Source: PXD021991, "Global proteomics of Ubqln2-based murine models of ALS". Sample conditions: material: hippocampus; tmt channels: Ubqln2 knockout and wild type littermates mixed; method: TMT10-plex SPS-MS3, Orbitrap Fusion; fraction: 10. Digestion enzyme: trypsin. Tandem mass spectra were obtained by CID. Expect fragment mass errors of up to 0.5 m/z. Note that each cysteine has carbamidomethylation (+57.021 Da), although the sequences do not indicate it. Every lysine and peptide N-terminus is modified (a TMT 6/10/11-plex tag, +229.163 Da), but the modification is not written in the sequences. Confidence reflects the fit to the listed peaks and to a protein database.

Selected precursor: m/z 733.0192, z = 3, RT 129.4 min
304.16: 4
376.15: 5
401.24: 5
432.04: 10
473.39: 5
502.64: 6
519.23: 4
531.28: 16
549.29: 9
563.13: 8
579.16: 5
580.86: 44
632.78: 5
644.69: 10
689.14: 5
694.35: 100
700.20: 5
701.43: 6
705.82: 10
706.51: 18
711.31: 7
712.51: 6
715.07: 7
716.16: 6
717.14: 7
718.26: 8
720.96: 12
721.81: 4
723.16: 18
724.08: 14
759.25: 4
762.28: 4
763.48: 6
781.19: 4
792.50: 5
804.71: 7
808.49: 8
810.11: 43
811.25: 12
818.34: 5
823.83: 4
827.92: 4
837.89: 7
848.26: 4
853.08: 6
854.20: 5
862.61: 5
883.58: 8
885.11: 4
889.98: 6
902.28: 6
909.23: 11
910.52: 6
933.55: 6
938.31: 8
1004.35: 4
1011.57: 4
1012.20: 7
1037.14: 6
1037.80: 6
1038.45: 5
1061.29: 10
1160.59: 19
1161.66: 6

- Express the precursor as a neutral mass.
  Mass (neutral) 2196.036 Da, computed as (m/z − 1.00728) × 3.

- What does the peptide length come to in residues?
  17 residues long.

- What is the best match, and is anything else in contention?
  LLCGMEAGVQVSCMQER
ID confidence: secure
Not ruled out: none close

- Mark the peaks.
  304.16 y2
432.04 y3
563.13 y4
723.16 y5
810.11 y6
909.23 y7
519.23 y8(2+)
632.78 y11(2+)
1004.35 b7
1061.29 b8
531.28 b8(2+)
1160.59 b9
580.86 b9(2+)
644.69 b10(2+)
694.35 b11(2+)
883.58 b14(2+)
811.25 y6+i
1161.66 b9+i

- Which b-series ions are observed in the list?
  b7, b8, b9, b10, b11 and b14.

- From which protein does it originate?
  Syntaphilin (Snph, Q80U23, Mus musculus), residues 296 to 312.